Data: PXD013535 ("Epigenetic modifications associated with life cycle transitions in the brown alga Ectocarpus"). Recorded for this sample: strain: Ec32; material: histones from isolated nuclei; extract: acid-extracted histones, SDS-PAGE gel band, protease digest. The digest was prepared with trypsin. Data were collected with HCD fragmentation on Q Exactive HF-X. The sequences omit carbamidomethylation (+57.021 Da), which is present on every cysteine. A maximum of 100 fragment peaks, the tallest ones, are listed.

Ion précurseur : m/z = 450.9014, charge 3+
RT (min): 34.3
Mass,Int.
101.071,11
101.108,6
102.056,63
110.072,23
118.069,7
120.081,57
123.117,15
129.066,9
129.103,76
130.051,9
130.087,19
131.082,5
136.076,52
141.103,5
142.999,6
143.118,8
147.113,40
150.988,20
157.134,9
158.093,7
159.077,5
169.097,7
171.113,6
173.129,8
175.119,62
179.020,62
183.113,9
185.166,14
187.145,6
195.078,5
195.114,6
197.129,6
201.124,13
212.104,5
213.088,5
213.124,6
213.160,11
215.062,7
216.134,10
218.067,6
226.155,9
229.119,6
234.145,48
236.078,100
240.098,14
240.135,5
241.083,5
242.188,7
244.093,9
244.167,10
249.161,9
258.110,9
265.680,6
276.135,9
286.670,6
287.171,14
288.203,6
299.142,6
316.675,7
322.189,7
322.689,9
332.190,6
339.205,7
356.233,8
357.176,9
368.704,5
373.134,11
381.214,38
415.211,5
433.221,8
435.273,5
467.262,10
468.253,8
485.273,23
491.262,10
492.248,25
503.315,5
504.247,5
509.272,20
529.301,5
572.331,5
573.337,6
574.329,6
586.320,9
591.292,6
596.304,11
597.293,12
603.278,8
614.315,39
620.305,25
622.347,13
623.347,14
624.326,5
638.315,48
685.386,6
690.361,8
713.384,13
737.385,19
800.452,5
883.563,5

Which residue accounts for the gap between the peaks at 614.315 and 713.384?
It works out to 99.069, which fits valine (V) (residue mass 99.068).

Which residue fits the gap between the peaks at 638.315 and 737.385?
Difference 99.070, in line with valine (V) (residue mass 99.068).

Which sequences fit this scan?
KLNEEVEQFSK (0.99)

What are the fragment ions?
129.10,y1-H2O
102.06,immonium E
120.08,immonium F
234.15,y2
638.32,y5
147.11,y1
614.32,b5
381.21,y3
492.25,y4-NH3
620.31,y5-H2O
485.27,b4
509.27,y4
130.09,y1-NH3
737.39,y6
713.38,b6
597.29,b5-NH3
101.07,immonium Q
596.30,b5-H2O
373.13,NEE internal
491.26,y4-H2O
216.13,y2-H2O
467.26,b4-H2O
357.18,LNE internal
586.32,a5
356.23,b3
242.19,b2
339.21,b3-NH3
685.39,a6
101.11,a1
504.25,VEQF internal

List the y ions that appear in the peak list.
y1, y2, y3, y4, y5 and y6.

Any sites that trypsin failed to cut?
Missed sites: 1, after K1.

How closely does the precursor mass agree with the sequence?
Computed m/z 450.9015, giving -0.2 ppm error.

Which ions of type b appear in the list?
b2, b3, b4, b5 and b6.